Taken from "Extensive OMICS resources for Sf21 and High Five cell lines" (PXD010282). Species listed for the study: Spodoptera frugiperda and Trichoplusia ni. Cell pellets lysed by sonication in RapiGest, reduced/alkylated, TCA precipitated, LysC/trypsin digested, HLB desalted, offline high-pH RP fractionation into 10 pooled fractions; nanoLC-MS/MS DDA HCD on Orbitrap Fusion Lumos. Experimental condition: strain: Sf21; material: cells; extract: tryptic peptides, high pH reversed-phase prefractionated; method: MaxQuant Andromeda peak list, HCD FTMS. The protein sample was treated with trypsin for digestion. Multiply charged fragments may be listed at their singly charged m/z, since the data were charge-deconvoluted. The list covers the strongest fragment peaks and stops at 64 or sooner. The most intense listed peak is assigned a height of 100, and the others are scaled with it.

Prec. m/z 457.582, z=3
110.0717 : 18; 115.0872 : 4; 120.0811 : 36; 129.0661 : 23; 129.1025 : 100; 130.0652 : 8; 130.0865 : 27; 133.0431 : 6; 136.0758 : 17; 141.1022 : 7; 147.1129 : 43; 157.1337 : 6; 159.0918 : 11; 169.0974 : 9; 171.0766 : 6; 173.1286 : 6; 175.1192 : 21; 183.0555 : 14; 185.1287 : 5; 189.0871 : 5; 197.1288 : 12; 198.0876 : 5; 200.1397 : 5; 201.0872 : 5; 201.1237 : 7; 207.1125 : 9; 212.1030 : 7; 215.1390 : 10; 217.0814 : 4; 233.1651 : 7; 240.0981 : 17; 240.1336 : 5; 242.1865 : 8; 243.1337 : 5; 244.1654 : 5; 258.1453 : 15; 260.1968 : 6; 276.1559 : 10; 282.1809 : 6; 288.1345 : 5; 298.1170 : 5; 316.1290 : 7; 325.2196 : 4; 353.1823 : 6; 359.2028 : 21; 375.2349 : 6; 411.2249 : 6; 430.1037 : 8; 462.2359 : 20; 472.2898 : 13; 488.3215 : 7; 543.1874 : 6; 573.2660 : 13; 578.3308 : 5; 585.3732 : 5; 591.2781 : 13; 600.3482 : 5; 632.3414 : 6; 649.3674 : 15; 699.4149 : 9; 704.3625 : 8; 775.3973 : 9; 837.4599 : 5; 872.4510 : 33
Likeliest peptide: EQLKPALEWEK, very strong
Modified residues: none | Chemical formula: C63H99N15O19 | Cleavages seen: 7 of 10 | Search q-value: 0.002 | Measured neutral mass: 1369.724 Da | Order not fixed by the main ion series: E1-K4
Peak identities: 129.1025: y1-H2O; 147.1129: y1; 872.4510: y7; 130.0865: y1-NH3; 462.2359: y3; 240.0981: b2-H2O; 258.1453: y2-H2O; 649.3674: b6-H2O; 591.2781: y4; 573.2660: y4-H2O; 159.0918: W immonium; 276.1559: y2; 775.3973: y6; 704.3625: y5; 282.1809: int. PAL; 411.2249: int. PALE; 353.1823: b3-H2O; 578.3308: b5-H2O